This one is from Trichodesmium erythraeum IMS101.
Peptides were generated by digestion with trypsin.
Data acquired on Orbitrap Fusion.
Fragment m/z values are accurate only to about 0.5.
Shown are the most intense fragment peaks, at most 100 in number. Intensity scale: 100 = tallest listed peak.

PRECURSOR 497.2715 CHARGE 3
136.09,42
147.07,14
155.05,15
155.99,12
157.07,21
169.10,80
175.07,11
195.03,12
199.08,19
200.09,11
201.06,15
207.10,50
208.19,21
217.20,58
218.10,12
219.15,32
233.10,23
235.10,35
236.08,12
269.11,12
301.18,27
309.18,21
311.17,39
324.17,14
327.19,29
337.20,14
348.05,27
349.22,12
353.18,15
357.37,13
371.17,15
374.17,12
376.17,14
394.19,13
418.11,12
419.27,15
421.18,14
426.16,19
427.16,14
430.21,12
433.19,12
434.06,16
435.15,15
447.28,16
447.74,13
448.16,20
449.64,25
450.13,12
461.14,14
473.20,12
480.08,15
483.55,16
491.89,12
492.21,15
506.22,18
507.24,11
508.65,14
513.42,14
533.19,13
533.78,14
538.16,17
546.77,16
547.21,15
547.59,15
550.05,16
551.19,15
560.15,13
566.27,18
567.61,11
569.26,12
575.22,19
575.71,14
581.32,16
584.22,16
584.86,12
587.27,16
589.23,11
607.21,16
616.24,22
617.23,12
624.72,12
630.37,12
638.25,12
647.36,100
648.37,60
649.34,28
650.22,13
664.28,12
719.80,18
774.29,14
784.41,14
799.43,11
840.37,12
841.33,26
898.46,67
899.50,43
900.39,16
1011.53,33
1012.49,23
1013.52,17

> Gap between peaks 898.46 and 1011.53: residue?
Difference 113.07, in line with leucine or isoleucine (L/I) (residue mass 113.08).

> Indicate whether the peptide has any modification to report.
Nope.

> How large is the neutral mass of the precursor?
The value is 1488.793 Da, the product of (m/z − 1.00728) and 3.

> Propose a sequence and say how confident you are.
LMSFIGGHPYLVR (99%)

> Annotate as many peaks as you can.
647.36 → y5+
898.46 → y8+
217.20 → a2+
899.50 → y8+ isotope
136.09 → imm. Y
1011.53 → y9+
1012.49 → y9+ isotope
157.07 → y1-H2O+
506.22 → y9++
461.14 → b4-H2O+
421.18 → y7++
784.41 → y6+
630.37 → y5-NH3+
175.07 → y1+

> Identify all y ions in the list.
y1, y5, y6, y7, y8 and y9.